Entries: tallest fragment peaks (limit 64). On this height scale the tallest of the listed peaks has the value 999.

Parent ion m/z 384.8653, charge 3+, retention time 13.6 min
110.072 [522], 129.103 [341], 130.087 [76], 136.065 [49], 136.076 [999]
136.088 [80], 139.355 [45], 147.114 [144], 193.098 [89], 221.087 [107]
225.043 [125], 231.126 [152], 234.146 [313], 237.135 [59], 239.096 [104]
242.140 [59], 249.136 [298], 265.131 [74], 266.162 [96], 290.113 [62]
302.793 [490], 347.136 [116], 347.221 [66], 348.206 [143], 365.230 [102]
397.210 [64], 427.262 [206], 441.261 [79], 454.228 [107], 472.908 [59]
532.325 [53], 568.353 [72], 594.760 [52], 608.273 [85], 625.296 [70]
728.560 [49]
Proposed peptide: KHVYGNGYSK
Estimated probability: 99%
Alternative assignments: none in contention
Modified residues: none | Elemental formula: C52H77N15O15 | Error: +1.5 ppm | Bond coverage: 7 of 9 | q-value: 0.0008 | Measured neutral mass: 1151.574 Da | Order not shown by the fragments: K1-H2, G5-N6
Fragment ions:
110.07  H immonium
129.10  y_1-H2O
130.09  y_1-NH3
136.08  Y immonium
147.11  y_1
234.15  y_2
237.14  int(HV)
249.14  b_2-NH3
266.16  b_2
347.22  b_3-H2O
348.21  b_3-NH3
365.23  b_3
397.21  y_3
454.23  y_4
608.27  y_6-NH3
625.30  y_6

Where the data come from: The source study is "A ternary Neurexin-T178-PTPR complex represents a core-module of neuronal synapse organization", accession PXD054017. Species in the dataset: Mus musculus and Rattus norvegicus. The digestion used trypsin. Frag. method: HCD.